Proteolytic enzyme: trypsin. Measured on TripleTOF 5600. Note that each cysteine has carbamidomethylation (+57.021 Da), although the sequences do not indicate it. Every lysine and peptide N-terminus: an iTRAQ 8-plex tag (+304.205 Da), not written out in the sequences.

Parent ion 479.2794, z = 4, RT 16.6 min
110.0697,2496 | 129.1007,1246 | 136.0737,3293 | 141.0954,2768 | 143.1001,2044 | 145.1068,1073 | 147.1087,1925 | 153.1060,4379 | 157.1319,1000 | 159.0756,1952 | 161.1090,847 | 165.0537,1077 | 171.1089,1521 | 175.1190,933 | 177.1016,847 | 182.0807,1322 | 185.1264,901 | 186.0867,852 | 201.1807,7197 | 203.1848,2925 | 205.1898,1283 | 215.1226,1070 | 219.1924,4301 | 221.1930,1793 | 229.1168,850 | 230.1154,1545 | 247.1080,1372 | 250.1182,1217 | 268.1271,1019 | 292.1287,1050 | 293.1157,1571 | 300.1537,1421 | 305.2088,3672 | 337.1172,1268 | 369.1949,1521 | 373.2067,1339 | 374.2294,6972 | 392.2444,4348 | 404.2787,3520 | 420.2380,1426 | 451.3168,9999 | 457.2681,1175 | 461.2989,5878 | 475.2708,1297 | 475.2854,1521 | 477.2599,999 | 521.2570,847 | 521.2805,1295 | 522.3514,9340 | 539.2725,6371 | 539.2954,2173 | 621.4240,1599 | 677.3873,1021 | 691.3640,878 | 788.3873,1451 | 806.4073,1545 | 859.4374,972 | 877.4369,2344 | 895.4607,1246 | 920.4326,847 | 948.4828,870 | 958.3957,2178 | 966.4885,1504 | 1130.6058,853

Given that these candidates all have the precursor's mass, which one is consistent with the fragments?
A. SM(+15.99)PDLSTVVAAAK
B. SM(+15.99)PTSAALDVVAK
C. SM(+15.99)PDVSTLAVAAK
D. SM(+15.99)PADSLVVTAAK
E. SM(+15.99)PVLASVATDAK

Answer: B (SM(+15.99)PTSAALDVVAK). b and y ion matches: 4 for A, 7 for B, 4 for C, 4 for D and 4 for E.

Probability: 99%
Peak identities:
y1: 451.3168
y2: 522.3514
y3: 621.4240
b1: 392.2444
b2: 539.2725
b6: 895.4607
b7: 966.4885
b5-18: 806.4073
b6-18: 877.4369
b7-18: 948.4828
b9-64: 1130.6058
int SAA: 230.1154
int ALD: 300.1537